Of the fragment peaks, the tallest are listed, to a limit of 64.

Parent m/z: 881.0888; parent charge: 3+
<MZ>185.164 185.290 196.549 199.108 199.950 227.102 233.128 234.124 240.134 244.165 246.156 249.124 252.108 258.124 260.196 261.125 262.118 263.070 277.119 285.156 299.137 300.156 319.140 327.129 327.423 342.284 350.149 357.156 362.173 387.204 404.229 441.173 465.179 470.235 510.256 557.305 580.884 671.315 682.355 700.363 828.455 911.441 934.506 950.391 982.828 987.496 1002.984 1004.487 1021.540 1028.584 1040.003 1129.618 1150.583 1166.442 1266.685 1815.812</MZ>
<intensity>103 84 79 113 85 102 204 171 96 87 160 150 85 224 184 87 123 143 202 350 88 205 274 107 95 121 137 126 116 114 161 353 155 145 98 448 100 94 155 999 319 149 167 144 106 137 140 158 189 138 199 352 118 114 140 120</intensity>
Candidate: IGNFMAWYDYNHTTVKPGGNDIK
ID confidence: fairly high
Close rivals: none
Modified residues: none; Monoisotopic mass: 2640.2431 Da; Bond coverage: 10 of 22; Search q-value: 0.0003; Protein: Uncharacterized protein (CT1804, Q8KBI3); Location: 307-329; Measured neutral mass: 2640.245 Da; Termini: one end was not made by the enzyme
Fragment annotation:
ion	m/z
y2	260.20
b3	285.16
internal GNF	319.14
internal PGGND	441.17
internal WYD	465.18
y7-H2O	682.36
y7	700.36
y8	828.46
y16++	911.44
y17++	1004.49
y10	1028.58
y18++	1040.00
y11	1129.62
y12	1266.69

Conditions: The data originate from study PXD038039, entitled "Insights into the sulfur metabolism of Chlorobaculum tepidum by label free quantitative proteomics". The biological source of the sample is Chlorobaculum tepidum TLS. Conditions of this sample: material: whole cell lysate; time: 20 hours post incubation. Proteins were digested with trypsin. Fragmentation method: HCD.